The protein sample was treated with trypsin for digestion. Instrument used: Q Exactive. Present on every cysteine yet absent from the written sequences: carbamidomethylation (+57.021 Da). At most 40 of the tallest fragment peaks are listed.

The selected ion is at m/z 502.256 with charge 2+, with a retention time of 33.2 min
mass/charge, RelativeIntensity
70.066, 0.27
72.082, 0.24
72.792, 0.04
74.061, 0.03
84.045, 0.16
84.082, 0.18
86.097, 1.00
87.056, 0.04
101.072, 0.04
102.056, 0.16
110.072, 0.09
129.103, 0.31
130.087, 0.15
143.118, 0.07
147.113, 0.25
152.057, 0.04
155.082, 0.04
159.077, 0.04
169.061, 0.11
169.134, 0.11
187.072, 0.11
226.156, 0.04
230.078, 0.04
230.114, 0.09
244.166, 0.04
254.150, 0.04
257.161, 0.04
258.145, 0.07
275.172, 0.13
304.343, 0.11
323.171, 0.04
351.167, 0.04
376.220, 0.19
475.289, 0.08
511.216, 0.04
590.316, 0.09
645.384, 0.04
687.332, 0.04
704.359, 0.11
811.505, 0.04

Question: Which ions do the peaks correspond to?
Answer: y1 (147.113), y2 (275.172), y3 (376.220), y4 (475.289), y5 (590.316), y6 (704.359), b2 (187.072), y1-H2O (129.103), y1-NH3 (130.087), y2-H2O (257.161), y2-NH3 (258.145), y6-NH3 (687.332), b2-H2O (169.061), b5-H2O (511.216), a1 (102.056), a2 (159.077), int. ND (230.078), int. TQ (230.114), imm(V) (72.082), imm(T) (74.061), imm(E-H2O) (84.045), imm(K-NH3) (84.082), imm(L/I) (86.097), imm(N) (87.056), imm(Q) (101.072)

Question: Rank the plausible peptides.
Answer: EGLNDVTQK
Confidence: high